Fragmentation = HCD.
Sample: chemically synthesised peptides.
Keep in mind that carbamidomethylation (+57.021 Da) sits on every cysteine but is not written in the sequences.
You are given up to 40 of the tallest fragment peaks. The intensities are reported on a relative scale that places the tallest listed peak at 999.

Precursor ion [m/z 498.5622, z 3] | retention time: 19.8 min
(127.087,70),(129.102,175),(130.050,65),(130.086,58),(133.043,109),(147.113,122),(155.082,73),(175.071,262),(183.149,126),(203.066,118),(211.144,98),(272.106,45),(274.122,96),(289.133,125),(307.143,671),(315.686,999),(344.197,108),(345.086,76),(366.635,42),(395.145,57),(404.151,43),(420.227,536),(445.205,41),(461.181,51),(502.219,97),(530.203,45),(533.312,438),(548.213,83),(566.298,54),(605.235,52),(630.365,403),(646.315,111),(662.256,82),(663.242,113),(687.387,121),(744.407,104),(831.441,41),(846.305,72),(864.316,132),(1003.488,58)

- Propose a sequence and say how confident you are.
  DSCKGDSGGPLICK
Assignment confidence: secure

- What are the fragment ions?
  y1 at 147.113; y2 at 307.143; y3 at 420.227; y4 at 533.312; y5 at 630.365; y5(2+) at 315.686; y6 at 687.387; y6(2+) at 344.197; y7 at 744.407; y8 at 831.441; y10 at 1003.488; y11(2+) at 566.298; y12(2+) at 646.315; b2 at 203.066; b5 at 548.213; b6 at 663.242; b8(2+) at 404.151; b9 at 864.316; y1-H2O at 129.102; y1-NH3 at 130.086; y2-H2O at 289.133; b3-H2O at 345.086; b5-H2O at 530.203; b7-H2O(2+) at 366.635; b8-H2O(2+) at 395.145; b9-H2O at 846.305; a2 at 175.071; int GP-CO at 127.087; int GP at 155.082; int PL-CO at 183.149; int PL at 211.144; int IC at 274.122; int CKGD at 461.181; imm. C(cam) at 133.043

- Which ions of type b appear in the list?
  b2, b5, b6, b8 and b9.

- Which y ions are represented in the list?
  y1, y2, y3, y4, y5, y6, y7, y8, y10, y11 and y12.

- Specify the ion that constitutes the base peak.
  m/z 315.686 represents y5(2+), namely the last 5 residues (PLICK), charge 2+.

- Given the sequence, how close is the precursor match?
  Referenced to the computed m/z of 498.5623, the error is -0.2 ppm.